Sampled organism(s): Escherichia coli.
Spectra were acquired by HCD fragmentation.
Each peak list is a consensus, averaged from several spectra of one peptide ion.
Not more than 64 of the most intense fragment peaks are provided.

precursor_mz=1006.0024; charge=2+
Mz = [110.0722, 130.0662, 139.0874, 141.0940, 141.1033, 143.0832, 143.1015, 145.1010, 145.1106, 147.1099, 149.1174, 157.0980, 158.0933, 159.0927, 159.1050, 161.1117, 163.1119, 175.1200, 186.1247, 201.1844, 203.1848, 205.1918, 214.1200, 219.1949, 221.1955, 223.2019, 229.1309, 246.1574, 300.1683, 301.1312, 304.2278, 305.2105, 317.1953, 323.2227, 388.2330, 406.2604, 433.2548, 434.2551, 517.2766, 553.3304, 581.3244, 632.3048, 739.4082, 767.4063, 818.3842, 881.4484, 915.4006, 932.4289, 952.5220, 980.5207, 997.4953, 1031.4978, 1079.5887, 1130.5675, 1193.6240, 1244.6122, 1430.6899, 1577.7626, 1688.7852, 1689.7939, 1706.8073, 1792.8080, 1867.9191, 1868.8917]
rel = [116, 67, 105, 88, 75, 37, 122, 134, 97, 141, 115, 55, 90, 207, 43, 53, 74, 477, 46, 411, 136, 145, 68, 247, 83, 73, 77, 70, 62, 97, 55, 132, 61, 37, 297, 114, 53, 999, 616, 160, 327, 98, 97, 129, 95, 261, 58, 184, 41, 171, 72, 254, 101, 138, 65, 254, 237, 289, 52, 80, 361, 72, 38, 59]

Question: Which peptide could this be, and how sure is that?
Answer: (itraq8)-EFWNVVNWDEAAAR, 99%

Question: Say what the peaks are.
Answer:
int AA	143.0832
y1-NH3	158.0933
immonium W	159.0927
y1	175.1200
int NV-CO	186.1247
int NV	214.1200
y2-NH3	229.1309
y2	246.1574
y3-NH3	300.1683
int WN	301.1312
cleaved tag	305.2105
y3	317.1953
y4	388.2330
a1	406.2604
b1	434.2551
y5	517.2766
a2	553.3304
b2	581.3244
y6	632.3048
a3	739.4082
b3	767.4063
y7	818.3842
b4	881.4484
y8-NH3	915.4006
y8	932.4289
a5	952.5220
b5	980.5207
precursor-NH3^2	997.4953
y9	1031.4978
b6	1079.5887
y10	1130.5675
b7	1193.6240
y11	1244.6122
y12	1430.6899
y13	1577.7626

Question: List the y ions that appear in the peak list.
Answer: y1, y2, y3, y4, y5, y6, y7, y8, y9, y10, y11, y12 and y13.

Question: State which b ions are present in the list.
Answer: b1, b2, b3, b4, b5, b6 and b7.

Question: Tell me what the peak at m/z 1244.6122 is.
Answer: Ion: y11. m/z: 1244.6122. Corresponds to the last 11 residues (NVVNWDEAAAR), charge 1+.

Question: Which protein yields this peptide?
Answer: Superoxide dismutase [Mn] (sodA, P00448), residues 188 to 201.